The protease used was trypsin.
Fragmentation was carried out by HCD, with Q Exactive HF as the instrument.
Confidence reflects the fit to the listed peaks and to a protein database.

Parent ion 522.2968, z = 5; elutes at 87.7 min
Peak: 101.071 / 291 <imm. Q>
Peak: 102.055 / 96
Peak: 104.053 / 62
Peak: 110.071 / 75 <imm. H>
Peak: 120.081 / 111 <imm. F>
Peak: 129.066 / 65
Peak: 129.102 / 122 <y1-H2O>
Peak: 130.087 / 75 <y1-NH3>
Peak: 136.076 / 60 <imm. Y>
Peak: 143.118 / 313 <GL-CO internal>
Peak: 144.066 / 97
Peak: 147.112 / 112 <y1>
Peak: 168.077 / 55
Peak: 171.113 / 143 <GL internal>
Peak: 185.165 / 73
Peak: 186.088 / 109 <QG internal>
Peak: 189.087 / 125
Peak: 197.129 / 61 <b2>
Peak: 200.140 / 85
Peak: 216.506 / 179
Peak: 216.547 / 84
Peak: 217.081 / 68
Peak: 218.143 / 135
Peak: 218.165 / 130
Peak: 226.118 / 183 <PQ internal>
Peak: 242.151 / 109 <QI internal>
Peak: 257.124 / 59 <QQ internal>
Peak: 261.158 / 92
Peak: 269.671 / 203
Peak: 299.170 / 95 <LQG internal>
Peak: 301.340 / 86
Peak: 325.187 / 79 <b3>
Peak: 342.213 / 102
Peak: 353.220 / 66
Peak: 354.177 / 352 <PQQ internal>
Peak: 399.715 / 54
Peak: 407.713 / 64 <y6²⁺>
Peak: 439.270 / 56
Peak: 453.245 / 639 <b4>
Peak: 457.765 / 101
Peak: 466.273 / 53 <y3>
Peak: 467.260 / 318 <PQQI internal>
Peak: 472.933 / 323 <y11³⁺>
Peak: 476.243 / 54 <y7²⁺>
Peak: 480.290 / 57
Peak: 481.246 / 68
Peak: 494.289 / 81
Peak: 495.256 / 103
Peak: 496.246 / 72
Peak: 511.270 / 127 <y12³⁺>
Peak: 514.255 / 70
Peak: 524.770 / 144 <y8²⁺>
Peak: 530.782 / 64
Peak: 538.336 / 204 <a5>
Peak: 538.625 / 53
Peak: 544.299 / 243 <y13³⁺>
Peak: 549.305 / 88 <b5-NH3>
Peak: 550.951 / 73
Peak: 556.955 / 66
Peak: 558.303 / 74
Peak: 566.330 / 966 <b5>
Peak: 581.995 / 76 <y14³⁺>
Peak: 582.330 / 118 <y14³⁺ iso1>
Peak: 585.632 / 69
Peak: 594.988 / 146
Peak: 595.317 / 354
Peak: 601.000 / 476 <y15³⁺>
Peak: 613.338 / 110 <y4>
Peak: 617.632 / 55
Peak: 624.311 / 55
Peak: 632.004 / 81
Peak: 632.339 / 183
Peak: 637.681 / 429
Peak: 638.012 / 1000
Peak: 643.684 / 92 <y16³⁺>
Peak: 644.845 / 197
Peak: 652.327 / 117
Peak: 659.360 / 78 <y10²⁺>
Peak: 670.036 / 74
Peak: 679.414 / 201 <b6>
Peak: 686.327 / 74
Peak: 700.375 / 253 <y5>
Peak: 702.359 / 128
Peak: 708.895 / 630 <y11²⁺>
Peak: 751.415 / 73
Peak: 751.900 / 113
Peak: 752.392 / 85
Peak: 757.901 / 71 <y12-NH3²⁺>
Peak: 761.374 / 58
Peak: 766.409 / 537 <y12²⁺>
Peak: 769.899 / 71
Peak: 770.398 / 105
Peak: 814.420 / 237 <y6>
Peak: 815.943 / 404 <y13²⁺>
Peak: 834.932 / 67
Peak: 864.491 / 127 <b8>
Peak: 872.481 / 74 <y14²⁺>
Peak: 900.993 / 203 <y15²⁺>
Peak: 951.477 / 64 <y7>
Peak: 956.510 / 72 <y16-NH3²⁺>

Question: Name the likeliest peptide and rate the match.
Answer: {"VPQQILQGLVDVRIPHNSFYRK": 0.99}